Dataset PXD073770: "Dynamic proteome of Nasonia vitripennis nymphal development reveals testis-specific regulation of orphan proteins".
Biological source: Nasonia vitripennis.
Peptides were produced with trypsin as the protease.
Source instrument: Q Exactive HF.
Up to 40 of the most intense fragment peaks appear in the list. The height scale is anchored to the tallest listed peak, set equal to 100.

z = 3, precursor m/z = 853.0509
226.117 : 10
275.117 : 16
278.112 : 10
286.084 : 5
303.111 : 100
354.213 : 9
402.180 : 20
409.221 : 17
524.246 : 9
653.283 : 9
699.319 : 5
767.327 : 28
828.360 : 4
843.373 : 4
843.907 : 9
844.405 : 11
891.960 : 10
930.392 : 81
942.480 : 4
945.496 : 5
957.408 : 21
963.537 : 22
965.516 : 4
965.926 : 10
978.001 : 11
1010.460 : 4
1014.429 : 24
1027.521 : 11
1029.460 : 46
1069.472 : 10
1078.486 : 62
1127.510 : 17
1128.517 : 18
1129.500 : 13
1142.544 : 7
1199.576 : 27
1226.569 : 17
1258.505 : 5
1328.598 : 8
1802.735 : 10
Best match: NGMVPQKGQC[Carbamidomethyl]EEGLVYNEDSFR
Confidence in the match: very strong
Mods: carbamidomethylation on C10
Calculated monoisotopic mass: 2556.1373 Da
Share of listed intensity explained: 73%
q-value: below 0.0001
From protein: Chitin-binding type-2 domain-containing protein (100115255, A0A7M6UDL0)
Order not shown by the fragments: N1-M3, P5-Q6, G8-E11, S20-R22
Peak labels:
m/z 226.12: int PQ
m/z 275.12: a3
m/z 278.11: int YN
m/z 286.08: b3-NH3
m/z 303.11: b3
m/z 354.21: int PQK
m/z 402.18: b4
m/z 409.22: y3
m/z 524.25: y4
m/z 653.28: y5
m/z 699.32: int PQKGQC[Carbamidomethyl]
m/z 767.33: y6
m/z 930.39: y7
m/z 957.41: y16-NH3++
m/z 965.93: y16++
m/z 1029.46: y8
m/z 1069.47: y18-H2O++
m/z 1078.49: y18++
m/z 1142.54: y9
m/z 1199.58: y10
m/z 1328.60: y11
m/z 1802.74: y15